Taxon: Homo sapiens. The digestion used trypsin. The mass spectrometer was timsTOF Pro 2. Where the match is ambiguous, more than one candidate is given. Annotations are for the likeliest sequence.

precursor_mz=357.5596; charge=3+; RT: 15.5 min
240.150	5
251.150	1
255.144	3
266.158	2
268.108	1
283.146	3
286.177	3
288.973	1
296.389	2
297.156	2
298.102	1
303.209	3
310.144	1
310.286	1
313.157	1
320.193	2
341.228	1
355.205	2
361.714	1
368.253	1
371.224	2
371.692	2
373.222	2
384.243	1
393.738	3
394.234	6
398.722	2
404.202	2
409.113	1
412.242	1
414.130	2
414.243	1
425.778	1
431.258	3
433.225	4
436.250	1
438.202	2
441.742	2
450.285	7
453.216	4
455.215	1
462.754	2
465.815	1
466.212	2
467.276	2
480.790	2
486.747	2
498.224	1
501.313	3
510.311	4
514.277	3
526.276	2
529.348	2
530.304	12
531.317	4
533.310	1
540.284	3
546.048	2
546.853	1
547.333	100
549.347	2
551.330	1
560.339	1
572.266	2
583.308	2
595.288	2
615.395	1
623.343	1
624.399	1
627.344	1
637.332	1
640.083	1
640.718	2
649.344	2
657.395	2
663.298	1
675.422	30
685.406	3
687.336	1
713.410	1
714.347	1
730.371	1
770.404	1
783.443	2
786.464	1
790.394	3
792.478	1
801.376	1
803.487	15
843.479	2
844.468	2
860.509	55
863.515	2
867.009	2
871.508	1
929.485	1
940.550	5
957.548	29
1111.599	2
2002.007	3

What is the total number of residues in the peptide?
Number of residues: 9.

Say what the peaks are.
y4 = 547.333, y7 = 860.509, y5 = 675.422, y8 = 957.548, y6 = 803.487, y4-NH3 = 530.304, y3 = 450.285, y8-NH3 = 940.550, y2 = 303.209, y6-NH3^2+ = 393.738, KPFK internal = 501.313, y7-NH3 = 843.479, KPF internal = 373.222, y6-NH3 = 786.464

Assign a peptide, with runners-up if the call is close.
LPGQKPFKR
Probability correct: 90%

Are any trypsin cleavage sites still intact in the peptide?
missed=1; after K8.

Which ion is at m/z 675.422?
m/z 675.422: y5, the last 5 residues (KPFKR), charge 1+.

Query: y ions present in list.
y2, y3, y4, y5, y6, y7 and y8.

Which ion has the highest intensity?
m/z 547.333, ion y4, the last 4 residues (PFKR), charge 1+.